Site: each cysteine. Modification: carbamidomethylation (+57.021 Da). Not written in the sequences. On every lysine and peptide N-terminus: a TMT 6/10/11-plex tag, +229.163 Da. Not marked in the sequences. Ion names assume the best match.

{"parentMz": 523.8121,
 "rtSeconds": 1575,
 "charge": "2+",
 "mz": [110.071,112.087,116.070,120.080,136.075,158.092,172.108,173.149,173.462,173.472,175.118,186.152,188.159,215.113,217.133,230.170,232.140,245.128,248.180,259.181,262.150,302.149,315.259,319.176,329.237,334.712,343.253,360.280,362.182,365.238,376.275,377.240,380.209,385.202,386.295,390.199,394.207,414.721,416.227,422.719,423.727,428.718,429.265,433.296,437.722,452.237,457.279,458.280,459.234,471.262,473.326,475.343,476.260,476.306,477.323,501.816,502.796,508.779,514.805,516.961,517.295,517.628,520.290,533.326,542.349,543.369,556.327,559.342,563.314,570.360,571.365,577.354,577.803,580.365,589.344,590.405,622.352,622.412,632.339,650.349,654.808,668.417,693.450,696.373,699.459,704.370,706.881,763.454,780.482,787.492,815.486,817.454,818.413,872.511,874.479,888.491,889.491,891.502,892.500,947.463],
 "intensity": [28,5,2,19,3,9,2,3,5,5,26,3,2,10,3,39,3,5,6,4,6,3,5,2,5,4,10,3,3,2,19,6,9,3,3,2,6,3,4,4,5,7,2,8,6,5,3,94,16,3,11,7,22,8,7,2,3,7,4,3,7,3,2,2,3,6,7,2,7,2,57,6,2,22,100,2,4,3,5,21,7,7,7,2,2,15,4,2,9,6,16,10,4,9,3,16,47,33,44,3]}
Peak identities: R-NH3 immonium (112.087), F immonium (120.080), y1-NH3 (158.092), y1 (175.118), y2-NH3 (215.113), internal-PF-CO (217.133), intact tag (230.170), y2 (232.140), internal-PF (245.128), internal-PFG (302.149), a1 (315.259), b1 (343.253), y3-NH3 (362.182), b2 (458.280), y4-NH3 (459.234), y4 (476.260), precursor-H2O^2 (514.805), a3 (543.369), b3 (571.365), y5 (589.344), b4 (668.417), y6 (704.370), a5 (787.492), b5 (815.486), b6 (872.511)
Sequences that fit:
- LDIPFGR: 0.99
Calculated monoisotopic mass: 1045.6123 Da
Error: -2.6 ppm
Share of listed intensity explained: 48%
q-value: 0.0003
Species: Chaetomium thermophilum
Measured neutral mass: 1045.610 Da

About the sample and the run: Derived from Thermochaetoides thermophila. Conditions of this sample: strain: CGMCC 3.17990; material: mycelium; medium: CCM medium; time: 3 days growth; temperature: 30, 50 and 55 °C mixed in one TMT set; fraction: 18. Digestion of the proteins employed trypsin. Precursors were fragmented using HCD; instrument: Q Exactive Plus.